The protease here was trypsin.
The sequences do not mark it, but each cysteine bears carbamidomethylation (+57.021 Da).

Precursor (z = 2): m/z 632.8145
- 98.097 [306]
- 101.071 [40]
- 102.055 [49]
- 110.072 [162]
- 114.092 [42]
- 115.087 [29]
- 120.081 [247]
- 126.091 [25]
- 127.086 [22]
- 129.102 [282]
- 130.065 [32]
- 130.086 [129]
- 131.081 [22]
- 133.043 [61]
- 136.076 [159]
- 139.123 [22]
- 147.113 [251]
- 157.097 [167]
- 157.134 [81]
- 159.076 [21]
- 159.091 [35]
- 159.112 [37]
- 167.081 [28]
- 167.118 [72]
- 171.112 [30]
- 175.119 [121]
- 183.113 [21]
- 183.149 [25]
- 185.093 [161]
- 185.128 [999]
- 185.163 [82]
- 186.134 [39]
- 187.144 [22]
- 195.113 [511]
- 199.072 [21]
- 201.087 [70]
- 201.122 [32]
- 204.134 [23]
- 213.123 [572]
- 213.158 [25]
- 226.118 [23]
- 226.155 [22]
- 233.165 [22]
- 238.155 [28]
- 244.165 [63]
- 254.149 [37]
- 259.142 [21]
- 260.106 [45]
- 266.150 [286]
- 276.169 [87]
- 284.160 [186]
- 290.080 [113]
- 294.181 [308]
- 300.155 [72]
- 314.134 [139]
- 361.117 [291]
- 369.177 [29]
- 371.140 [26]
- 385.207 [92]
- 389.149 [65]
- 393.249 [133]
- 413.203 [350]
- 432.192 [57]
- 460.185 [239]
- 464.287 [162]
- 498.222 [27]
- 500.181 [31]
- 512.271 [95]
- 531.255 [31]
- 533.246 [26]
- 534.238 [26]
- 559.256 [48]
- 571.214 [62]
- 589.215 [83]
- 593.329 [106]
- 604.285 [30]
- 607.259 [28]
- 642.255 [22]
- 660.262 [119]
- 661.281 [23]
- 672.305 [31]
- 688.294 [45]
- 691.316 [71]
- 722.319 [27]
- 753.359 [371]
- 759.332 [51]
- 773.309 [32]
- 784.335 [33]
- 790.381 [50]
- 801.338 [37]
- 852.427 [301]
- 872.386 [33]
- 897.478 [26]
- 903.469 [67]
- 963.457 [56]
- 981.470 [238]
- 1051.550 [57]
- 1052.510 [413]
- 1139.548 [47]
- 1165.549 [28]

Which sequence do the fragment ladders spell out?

With a charge of 2+, the precursor at m/z 632.8145 amounts to 1263.614 Da as a neutral molecule.

y series, read from the C-terminus, starting from water plus a proton (19.018):
y1 147.113: +128.095 = K
y2 294.181: +147.068 = F
y3 393.249: +99.068 = V
y4 464.287: +71.038 = A
y5 593.329: +129.042 = E
y6 753.359: +160.030 = C(+57.02)
y7 852.427: +99.068 = V
y8 981.470: +129.043 = E
y9 1052.510: +71.040 = A
y10 1139.548: +87.038 = S
From: last y ion; to: whole peptide (MH+); difference: 125.07 = V with the terminal +26.02

Series: b; read from: N-terminus; start: a proton (1.007):
b1 126.091: +125.084 = V with the terminal +26.02
b2 213.123: +87.032 = S
b3 284.160: +71.037 = A
b4 413.203: +129.043 = E
b5 512.271: +99.068 = V
b6 672.305: +160.034 = C(+57.02)
b7 801.338: +129.033 = E
b8 872.386: +71.048 = A
Last b -> MH+ - H2O (whole peptide): 374.23 = an unread stretch

The peptide in the match is (+26)-VSAEVCEAVFK, at 1263.617 Da by calculation.

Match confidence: 90%
Peak assignments: 185.128 is a2; 213.123 is b2; 195.113 is b2-H2O; 1052.510 is y9; 753.359 is y6; 413.203 is b4; 294.181 is y2; 98.097 is a1; 852.427 is y7; 361.117 is int CEA; 266.150 is b3-H2O; 129.102 is y1-H2O; 147.113 is y1; 120.081 is imm F; 460.185 is int AEVC; 981.470 is y8; 284.160 is b3; 464.287 is y4; 393.249 is y3; 130.086 is y1-NH3; 290.080 is int CE; 593.329 is y5; 512.271 is b5; 385.207 is a4; 276.169 is y2-H2O; 300.155 is int AEV; 201.087 is int AE; 389.149 is int EVC; 133.043 is imm C(cam); 963.457 is y8-H2O; 102.055 is imm E; 1139.548 is y10; 260.106 is int VC; 186.134 is a2 isotope; 801.338 is b7; 872.386 is b8; 672.305 is b6; 171.112 is int AV; 371.140 is int EVC-H2O; 126.091 is b1; 131.081 is int SA-CO; 159.076 is int SA